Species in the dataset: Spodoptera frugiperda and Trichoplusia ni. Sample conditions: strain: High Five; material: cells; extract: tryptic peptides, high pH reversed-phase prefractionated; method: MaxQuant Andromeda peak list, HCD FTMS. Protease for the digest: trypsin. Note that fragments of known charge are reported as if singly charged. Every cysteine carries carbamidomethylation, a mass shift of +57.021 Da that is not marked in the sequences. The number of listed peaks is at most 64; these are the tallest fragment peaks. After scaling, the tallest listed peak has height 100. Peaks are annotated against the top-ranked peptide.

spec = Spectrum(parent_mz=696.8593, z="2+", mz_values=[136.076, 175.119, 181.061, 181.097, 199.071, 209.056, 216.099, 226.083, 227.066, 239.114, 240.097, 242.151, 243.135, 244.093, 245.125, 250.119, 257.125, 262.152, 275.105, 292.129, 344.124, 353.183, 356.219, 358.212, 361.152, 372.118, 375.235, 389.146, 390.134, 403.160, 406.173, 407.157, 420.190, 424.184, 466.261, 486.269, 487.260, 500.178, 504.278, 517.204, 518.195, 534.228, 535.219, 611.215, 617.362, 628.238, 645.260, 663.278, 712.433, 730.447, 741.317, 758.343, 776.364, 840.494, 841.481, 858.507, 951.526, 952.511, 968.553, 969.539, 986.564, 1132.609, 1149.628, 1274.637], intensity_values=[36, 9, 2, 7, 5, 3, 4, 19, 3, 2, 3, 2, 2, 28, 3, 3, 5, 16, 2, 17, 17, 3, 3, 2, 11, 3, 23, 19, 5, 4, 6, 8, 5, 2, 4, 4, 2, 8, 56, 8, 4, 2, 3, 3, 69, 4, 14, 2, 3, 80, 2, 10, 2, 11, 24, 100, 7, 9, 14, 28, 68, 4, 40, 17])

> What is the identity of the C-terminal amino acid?
Arginine (R)

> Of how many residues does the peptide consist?
The peptide is 11 residues long.

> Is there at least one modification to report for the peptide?
No, nothing to report.

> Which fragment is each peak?
136.08 -> immonium Y, 175.12 -> y1, 216.10 -> a2, 226.08 -> b2-H2O, 227.07 -> b2-NH3, 242.15 -> int(QL), 243.14 -> int(IE), 244.09 -> b2, 245.13 -> y2-NH3, 257.13 -> int(QQ), 262.15 -> y2, 292.13 -> int(YQ), 356.22 -> int(LIE), 358.21 -> y3-NH3, 375.24 -> y3, 389.15 -> b3-H2O, 390.13 -> b3-NH3, 406.17 -> int(NYQ), 407.16 -> b3, 420.19 -> int(YQQ), 486.27 -> y4-H2O, 504.28 -> y4, 517.20 -> b4-H2O, 518.20 -> b4-NH3, 534.23 -> int(NYQQ), 535.22 -> b4, 617.36 -> y5, 645.26 -> b5-H2O, 663.28 -> b5, 712.43 -> y6-H2O, 730.45 -> y6, 758.34 -> b6-H2O, 776.36 -> b6, 840.49 -> y7-H2O, 841.48 -> y7-NH3, 858.51 -> y7, 968.55 -> y8-H2O, 969.54 -> y8-NH3, 986.56 -> y8, 1132.61 -> y9-NH3, 1149.63 -> y9

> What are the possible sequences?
{"ENYQQLIELSR": 0.99}

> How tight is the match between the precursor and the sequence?
Calc. m/z 696.8595, error -0.3 ppm.

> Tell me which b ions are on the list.
b2, b3, b4, b5 and b6.

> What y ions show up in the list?
y1, y2, y3, y4, y5, y6, y7, y8 and y9.